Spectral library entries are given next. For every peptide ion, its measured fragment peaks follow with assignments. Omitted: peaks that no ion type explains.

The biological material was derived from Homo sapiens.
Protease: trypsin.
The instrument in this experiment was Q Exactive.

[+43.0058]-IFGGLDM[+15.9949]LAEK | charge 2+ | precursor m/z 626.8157
84.082 3 immonium K-17
86.097 100 immonium L/I
102.055 3 immonium E
120.081 55 immonium F
129.102 40 a1
130.086 2 y1-17
147.113 9 y1
157.097 48 b1
205.097 3 int(FG)
258.144 2 y2-18
262.119 5 int(FGG)
276.154 1 y2
304.166 5 b2
347.197 1 y3
361.188 2 b3
418.213 1 b4
460.282 2 y4
722.348 2 y6
Estimated probability: 90%

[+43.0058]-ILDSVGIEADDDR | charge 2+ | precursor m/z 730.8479
60.045 2 immonium S
72.081 24 immonium V
84.045 2 immonium E-18
86.097 100 immonium L/I
88.040 2 immonium D
102.055 10 immonium E
129.102 70 a1
157.097 80 b1
175.119 30 y1
187.107 4 int(SV)
201.122 8 int(LD-28)
203.065 2 int(DS)
215.139 3 int(IE-28)
229.118 3 int(LD)
243.132 3 int(IE)
270.180 24 b2
290.145 16 y2
298.139 26 int(LDS-18)
316.149 10 int(LDS)
357.211 3 a3
359.156 3 int(DSVG)
385.206 14 b3
405.172 11 y3
444.244 3 a4
454.228 23 b4-18
472.237 12 b4
591.235 10 y5
720.280 17 y6
833.362 5 y7
890.378 18 y8
Estimated probability: 90%

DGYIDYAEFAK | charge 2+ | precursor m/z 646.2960
84.044 3 immonium E-18
84.081 4 immonium K-17
86.097 34 immonium L/I
102.055 1 immonium E
120.081 7 immonium F
129.102 8 y1-18
130.086 2 y1-17
136.075 100 immonium Y
145.061 3 a2
147.113 8 y1
173.055 4 b2
201.086 3 int(AE)
218.150 5 y2
229.117 1 int(ID)
235.107 1 int(YA)
308.123 1 a3
336.119 10 b3
348.155 2 int(AEF)
350.133 3 int(DYA)
365.216 8 y3
479.178 3 int(DYAE)
565.296 2 y5
843.394 7 y7
956.461 2 y8
Estimated probability: 99%